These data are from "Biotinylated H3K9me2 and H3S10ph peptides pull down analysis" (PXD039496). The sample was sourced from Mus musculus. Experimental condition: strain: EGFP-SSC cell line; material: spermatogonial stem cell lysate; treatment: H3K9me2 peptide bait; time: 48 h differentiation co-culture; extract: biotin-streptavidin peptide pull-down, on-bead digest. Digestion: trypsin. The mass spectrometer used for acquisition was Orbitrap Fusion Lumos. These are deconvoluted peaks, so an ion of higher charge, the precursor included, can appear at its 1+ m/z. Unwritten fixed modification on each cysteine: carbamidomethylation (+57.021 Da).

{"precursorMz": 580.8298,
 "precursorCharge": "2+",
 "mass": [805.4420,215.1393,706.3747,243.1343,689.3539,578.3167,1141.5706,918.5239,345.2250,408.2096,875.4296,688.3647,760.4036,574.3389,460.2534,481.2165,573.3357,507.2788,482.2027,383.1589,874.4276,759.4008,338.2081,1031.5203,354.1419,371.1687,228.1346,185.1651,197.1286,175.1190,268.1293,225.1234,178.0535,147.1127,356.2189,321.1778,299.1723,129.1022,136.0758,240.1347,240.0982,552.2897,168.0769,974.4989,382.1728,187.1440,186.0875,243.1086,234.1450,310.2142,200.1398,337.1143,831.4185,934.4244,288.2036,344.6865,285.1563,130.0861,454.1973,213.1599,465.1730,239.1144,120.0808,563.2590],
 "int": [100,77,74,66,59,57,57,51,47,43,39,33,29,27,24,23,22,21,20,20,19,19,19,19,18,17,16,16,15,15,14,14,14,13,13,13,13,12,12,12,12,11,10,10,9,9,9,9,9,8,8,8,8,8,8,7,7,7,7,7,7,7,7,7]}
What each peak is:
mz,ion
129.1022,y_1-18
130.0861,y_1-17
147.1127,y_1
185.1651,internal-IV-28
200.1398,internal-VQ-28
213.1599,internal-IV
215.1393,a_2
225.1234,b_2-18
228.1346,internal-VQ
234.1450,y_2
243.1343,b_2
299.1723,internal-VQA
321.1778,y_3
338.2081,b_3-18
344.6865,y_7-18^2+
356.2189,b_3
408.2096,y_4
507.2788,y_5
578.3167,y_6
688.3647,y_7-18
689.3539,y_7-17
706.3747,y_7
805.4420,y_8
918.5239,y_9
Likeliest peptide: ELIVQAVSSSK [0.99]
Modified residues: none | Theoretical neutral mass: 1159.6449 Da | Mass error: +0.2 ppm | Matched intensity: 54% | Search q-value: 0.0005 | Taxon: Mus musculus | Order not fixed by the main ion series: E1-L2